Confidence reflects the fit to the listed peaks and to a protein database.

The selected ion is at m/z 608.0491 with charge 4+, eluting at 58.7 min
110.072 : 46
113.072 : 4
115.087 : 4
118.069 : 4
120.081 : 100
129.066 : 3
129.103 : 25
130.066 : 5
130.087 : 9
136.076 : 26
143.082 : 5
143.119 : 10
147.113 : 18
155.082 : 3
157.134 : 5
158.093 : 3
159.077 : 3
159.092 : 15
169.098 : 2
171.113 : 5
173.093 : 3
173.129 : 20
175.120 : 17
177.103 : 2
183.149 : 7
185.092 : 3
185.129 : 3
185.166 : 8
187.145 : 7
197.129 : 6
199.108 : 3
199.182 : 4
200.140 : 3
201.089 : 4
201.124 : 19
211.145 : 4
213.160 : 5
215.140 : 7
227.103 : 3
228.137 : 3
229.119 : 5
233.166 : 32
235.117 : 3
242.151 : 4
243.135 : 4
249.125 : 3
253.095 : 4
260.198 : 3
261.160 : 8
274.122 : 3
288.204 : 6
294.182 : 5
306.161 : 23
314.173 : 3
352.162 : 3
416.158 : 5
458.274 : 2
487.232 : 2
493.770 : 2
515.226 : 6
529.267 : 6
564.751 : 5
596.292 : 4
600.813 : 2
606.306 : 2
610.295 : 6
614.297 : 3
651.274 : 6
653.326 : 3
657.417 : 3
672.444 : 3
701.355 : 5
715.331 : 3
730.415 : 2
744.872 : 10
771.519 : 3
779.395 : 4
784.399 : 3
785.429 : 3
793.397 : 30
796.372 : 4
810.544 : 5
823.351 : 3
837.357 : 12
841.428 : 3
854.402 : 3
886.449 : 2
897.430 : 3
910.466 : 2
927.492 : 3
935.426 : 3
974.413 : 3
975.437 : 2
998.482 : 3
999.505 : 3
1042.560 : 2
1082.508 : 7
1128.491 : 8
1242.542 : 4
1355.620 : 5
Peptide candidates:
* FLSIVYDHVINPGHWTEDMR | 99%
Chemical formula: C111H161N29O31S
Theoretical neutral mass: 2428.1634 Da
Precursor mass error: +1.6 ppm
Matched intensity: 54%
Interpreted peaks: 110.07 [imm(H)], 120.08 [imm(F)], 136.08 [imm(Y)], 155.08 [int(PG)], 158.09 [y1-17], 159.09 [imm(W)], 173.13 [int(LS-28)], 175.12 [y1], 185.17 [int(IV-28)], 200.14 [int(IN-28)], 201.12 [int(LS)], 213.16 [int(IV)], 228.14 [int(IN)], 233.17 [a2], 253.10 [int(DH)], 261.16 [b2], 306.16 [y2], 352.16 [int(DHV)], 416.16 [int(YDH)], 515.23 [int(VYDH)], 564.75 [y9(2+)], 651.27 [y5], 796.37 [y13(2+)], 837.36 [y6], 935.43 [y15(2+)], 974.41 [y7], 1128.49 [y9], 1242.54 [y10], 1355.62 [y11]

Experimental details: Digestion was done with trypsin. Precursors were fragmented using HCD.